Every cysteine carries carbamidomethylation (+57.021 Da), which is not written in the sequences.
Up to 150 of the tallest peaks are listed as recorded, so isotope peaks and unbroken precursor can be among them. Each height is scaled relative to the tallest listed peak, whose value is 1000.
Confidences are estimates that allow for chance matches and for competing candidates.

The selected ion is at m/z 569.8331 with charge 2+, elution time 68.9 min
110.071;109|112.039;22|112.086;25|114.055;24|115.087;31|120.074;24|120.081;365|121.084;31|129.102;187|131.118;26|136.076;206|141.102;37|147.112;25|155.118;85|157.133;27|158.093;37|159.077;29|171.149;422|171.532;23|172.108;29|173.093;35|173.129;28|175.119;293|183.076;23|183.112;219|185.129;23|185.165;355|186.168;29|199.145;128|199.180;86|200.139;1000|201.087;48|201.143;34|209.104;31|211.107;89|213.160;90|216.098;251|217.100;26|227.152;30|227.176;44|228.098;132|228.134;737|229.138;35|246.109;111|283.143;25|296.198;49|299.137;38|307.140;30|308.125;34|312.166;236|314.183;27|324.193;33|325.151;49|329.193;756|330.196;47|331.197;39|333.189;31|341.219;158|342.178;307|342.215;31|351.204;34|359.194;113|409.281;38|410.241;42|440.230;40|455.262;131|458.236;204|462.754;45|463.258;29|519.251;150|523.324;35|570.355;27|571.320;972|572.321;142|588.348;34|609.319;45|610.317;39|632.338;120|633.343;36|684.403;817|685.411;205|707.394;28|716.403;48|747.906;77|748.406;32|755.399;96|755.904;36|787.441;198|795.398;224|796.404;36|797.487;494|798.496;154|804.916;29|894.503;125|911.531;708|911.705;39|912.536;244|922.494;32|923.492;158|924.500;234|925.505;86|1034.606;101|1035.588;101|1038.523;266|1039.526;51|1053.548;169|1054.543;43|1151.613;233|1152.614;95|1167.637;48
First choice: NLNLIIEPGR
Confidence in the match: 99%
PTMs: none; Calculated monoisotopic mass: 1137.6506 Da; Intensity explained: 47%; Bond coverage: 6 of 9; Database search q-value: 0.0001; Source protein: DHFR domain-containing protein (A0A3Q7EUX7); Location: 330-339; Species: Solanum lycopersicum
Explained peaks:
a2	200.139
y6	684.403
y3	329.193
b2	228.134
y8	911.531
y7	797.487
b3	342.178
y1	175.119
y8 13C	912.536
y3-NH3	312.166
y6 13C	685.411
y4	458.236
internal LNL	341.219
y7 13C	798.496
b4	455.262
y8-NH3	894.503
b2-NH3	211.107
internal LI-CO	199.180
b3-NH3	325.151
y3 13C	330.196
internal LI	227.176
y4-H2O	440.230
y1-NH3	158.093
b2 13C	229.138
a2 13C	201.143
a3	314.183
imm R-NH3	112.086

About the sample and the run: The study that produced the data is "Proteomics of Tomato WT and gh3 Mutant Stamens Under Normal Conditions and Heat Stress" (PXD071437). Derived from Solanum lycopersicum. Sample conditions: strain: Micro-Tom; material: stamens from 10 mm floral buds. Proteolytic enzyme: trypsin. Measured on Q Exactive.